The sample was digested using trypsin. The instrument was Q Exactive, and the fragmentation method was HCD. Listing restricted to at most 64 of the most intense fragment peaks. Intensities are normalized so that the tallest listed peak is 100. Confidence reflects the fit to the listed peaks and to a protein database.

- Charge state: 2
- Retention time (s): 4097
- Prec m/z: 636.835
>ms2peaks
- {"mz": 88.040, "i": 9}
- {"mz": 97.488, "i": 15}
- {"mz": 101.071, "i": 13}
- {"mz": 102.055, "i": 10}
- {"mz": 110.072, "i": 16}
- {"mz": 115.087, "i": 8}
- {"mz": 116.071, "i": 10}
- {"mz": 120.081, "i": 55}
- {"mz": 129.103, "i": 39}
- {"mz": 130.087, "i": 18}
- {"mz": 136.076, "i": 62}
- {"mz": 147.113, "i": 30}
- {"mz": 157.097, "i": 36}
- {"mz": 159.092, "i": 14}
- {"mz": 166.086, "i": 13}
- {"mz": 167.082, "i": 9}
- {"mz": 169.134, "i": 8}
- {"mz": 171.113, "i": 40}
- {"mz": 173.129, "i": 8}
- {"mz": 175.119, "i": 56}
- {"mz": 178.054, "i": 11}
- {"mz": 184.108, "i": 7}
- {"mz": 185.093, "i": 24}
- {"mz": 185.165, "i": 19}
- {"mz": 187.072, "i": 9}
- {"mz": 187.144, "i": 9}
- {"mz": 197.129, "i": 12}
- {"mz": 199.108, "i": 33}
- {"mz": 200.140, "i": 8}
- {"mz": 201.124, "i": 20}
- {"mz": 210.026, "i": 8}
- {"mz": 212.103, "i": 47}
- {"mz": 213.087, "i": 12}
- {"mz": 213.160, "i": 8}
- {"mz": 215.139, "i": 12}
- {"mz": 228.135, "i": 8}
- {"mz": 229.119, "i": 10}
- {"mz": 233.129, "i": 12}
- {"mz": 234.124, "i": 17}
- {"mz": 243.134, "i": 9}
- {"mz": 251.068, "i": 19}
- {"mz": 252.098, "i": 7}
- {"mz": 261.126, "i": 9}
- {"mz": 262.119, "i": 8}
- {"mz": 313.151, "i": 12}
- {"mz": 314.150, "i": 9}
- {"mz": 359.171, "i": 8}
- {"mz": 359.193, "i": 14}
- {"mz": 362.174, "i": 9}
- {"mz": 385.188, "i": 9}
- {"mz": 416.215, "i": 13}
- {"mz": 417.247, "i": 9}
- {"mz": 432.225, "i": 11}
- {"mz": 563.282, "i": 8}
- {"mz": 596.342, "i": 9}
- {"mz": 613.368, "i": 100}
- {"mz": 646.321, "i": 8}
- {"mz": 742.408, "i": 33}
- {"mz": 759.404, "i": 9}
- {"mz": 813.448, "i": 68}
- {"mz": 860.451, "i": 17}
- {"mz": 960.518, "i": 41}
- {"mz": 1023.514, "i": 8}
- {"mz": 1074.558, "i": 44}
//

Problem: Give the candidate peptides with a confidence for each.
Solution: TPNFAEPVLER, 0.99

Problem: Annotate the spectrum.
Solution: {"175.119": "y1", "417.247": "y3", "613.368": "y5", "742.408": "y6", "813.448": "y7", "960.518": "y8", "1074.558": "y9", "199.108": "b2", "313.151": "b3", "596.342": "y5-NH3", "171.113": "a2", "169.134": "int. PV-CO", "184.108": "int. PN-CO", "185.165": "int. VL-CO", "197.129": "int. PV", "212.103": "int. PN", "213.160": "int. VL", "215.139": "int. LE-CO", "234.124": "int. NF-CO", "243.134": "int. LE", "262.119": "int. NF", "359.171": "int. PNF", "102.055": "Imm-E", "120.081": "Imm-F"}

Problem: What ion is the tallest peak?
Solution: m/z 613.368 is identified as y5, representing the last 5 residues (PVLER), charge 1+.

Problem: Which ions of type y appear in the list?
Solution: y1, y3, y5, y6, y7, y8 and y9.

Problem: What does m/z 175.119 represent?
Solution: m/z 175.119 is y1: the last residue (R), charge 1+.

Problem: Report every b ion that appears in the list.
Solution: b2 and b3.